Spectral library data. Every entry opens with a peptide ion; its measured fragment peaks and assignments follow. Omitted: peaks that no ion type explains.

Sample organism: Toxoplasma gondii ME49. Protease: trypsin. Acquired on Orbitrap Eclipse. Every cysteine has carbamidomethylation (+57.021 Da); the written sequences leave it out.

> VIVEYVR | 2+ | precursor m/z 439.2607
1. 84.044=337 = imm. E-H2O
2. 86.096=6123 = imm. L/I
3. 136.075=580 = imm. Y
4. 158.093=228 = y1-NH3
5. 175.119=1766 = y1
6. 185.165=5679 = a2
7. 201.123=390 = int. VE-CO
8. 213.160=1674 = b2
9. 229.118=715 = int. VE
10. 257.161=621 = y2-NH3
11. 274.188=246 = y2
12. 392.182=711 = int. VEY
13. 420.224=514 = y3-NH3
14. 437.251=1765 = y3
15. 566.294=2678 = y4
16. 665.362=10000 = y5
17. 778.445=1512 = y6
Confidence in the match: 0.99

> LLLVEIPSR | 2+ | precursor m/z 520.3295
1. 84.044=599 = imm. E-H2O
2. 86.096=6753 = imm. L/I
3. 175.119=1586 = y1
4. 183.150=1094 = int. IP-CO
5. 185.165=1534 = int. LV-CO
6. 199.181=5854 = a2
7. 211.144=591 = int. IP
8. 213.161=808 = int. LV
9. 227.176=5830 = b2
10. 340.260=1403 = b3
11. 342.178=919 = y3-NH3
12. 359.205=2024 = y3
13. 472.289=2651 = y4
14. 583.319=585 = y5-H2O
15. 601.332=6943 = y5
16. 700.400=6953 = y6
17. 813.484=10000 = y7
18. 926.567=876 = y8
Confidence in the match: 0.99

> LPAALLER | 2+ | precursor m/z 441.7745
1. 84.044=198 = imm. E-H2O
2. 86.096=5171 = imm. L/I
3. 102.055=253 = imm. E
4. 141.102=2028 = int. PA-CO
5. 158.092=228 = y1-NH3
6. 169.097=1954 = int. PA
7. 175.119=1768 = y1
8. 183.149=1237 = a2
9. 211.144=724 = b2
10. 240.134=1247 = int. PAA
11. 282.180=265 = b3
12. 304.163=402 = y2
13. 325.225=444 = a4
14. 353.219=630 = b4
15. 385.232=5435 = y7²⁺
16. 400.216=288 = y3-NH3
17. 417.245=1139 = y3
18. 530.330=1670 = y4
19. 601.367=6377 = y5
20. 672.403=10000 = y6
21. 769.456=4404 = y7
Confidence in the match: 0.99

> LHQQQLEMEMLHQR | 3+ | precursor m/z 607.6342
1. 110.071=3818 = imm. H
2. 175.119=5261 = y1
3. 251.150=7392 = b2
4. 303.178=4529 = y2
5. 440.237=6854 = y3
6. 553.324=5320 = y4
7. 635.329=5232 = b5
8. 684.365=10000 = y5
9. 813.409=8407 = y6
10. 944.443=5224 = y7
11. 1073.494=5768 = y8
Confidence in the match: 0.99

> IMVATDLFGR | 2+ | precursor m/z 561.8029
1. 86.096=1625 = imm. L/I
2. 104.052=204 = imm. M
3. 120.081=294 = imm. F
4. 143.118=203 = int. VA-CO
5. 171.112=210 = int. VA
6. 175.119=172 = y1
7. 203.121=457 = int. MV-CO
8. 217.137=5503 = a2
9. 231.116=301 = int. MV
10. 232.141=215 = y2
11. 245.132=3274 = b2
12. 302.154=151 = int. MVA
13. 344.201=500 = b3
14. 362.183=171 = y3-NH3
15. 379.209=597 = y3
16. 381.204=281 = y7-H2O²⁺
17. 430.736=487 = y8-H2O²⁺
18. 492.294=1606 = y4
19. 607.322=1000 = y5
20. 708.369=2759 = y6
21. 761.391=305 = y7-H2O
22. 779.406=6221 = y7
23. 878.474=10000 = y8
24. 1009.513=2246 = y9
Confidence in the match: 0.99

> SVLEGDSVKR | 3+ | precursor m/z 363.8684
1. 84.044=370 = imm. E-H2O
2. 84.081=291 = imm. K-NH3
3. 86.096=4580 = imm. L/I
4. 102.055=681 = imm. E
5. 159.113=10000 = a2
6. 175.119=2225 = y1
7. 187.108=1076 = b2
8. 215.139=2795 = int. LE-CO
9. 243.134=820 = int. LE
10. 245.161=665 = y4²⁺
11. 260.088=220 = int. GDS
12. 286.188=498 = y2-NH3
13. 302.675=326 = y5²⁺
14. 303.214=1076 = y2
15. 322.181=156 = y6-H2O²⁺
16. 331.185=820 = y6²⁺
17. 386.701=2137 = y7-H2O²⁺
18. 395.707=418 = y7²⁺
19. 402.283=602 = y3
20. 452.249=261 = y8²⁺
21. 472.289=249 = y4-NH3
22. 489.314=3132 = y4
23. 604.341=625 = y5
24. 643.352=193 = y6-H2O
25. 644.337=374 = y6-NH3
26. 661.361=5986 = y6
27. 772.393=595 = y7-H2O
28. 773.383=257 = y7-NH3
29. 790.403=3662 = y7
Confidence in the match: 0.99